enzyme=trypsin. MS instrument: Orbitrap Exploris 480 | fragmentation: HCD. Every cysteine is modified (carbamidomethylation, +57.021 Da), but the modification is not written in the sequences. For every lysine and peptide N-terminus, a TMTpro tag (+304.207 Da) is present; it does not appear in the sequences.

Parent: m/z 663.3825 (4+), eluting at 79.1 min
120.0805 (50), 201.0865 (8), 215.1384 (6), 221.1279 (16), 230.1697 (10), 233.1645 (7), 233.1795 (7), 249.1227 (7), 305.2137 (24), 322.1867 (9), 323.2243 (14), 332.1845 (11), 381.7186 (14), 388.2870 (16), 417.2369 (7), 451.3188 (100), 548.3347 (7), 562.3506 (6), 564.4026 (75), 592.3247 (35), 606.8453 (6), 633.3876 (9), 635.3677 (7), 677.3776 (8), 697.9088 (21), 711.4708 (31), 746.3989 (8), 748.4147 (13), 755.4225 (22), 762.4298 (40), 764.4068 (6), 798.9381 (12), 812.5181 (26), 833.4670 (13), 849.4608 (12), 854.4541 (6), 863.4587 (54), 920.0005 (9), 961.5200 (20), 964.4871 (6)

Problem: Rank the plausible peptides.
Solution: TGEAVAEKDSEITFIK [0.99]

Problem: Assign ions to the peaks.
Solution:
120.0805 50 imm F
201.0865 8 int(EA)
215.1384 6 int(IT)
221.1279 16 int(TF-CO)
230.1697 10 none
233.1645 7 none
233.1795 7 none
249.1227 7 int(TF)
305.2137 24 intact tag
322.1867 9 none
323.2243 14 none
332.1845 11 none
381.7186 14 none
388.2870 16 none
417.2369 7 none
451.3188 100 y1
548.3347 7 int(KD)
562.3506 6 int(EK)
564.4026 75 y2
592.3247 35 b3
606.8453 6 none
633.3876 9 int(AEK)
635.3677 7 int(KDS)
677.3776 8 int(EKD)
697.9088 21 b8²⁺
711.4708 31 y3
746.3989 8 none
748.4147 13 int(AEKD)
755.4225 22 b9²⁺
762.4298 40 b5
764.4068 6 int(EKDS)
798.9381 12 b10²⁺
812.5181 26 y4
833.4670 13 b6
849.4608 12 none
854.4541 6 b11-H2O²⁺
863.4587 54 b11²⁺
920.0005 9 b12²⁺
961.5200 20 b13-H2O²⁺
964.4871 6 none

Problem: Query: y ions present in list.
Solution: y1, y2, y3 and y4.

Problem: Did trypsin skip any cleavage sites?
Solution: Missed sites: 1, after K8.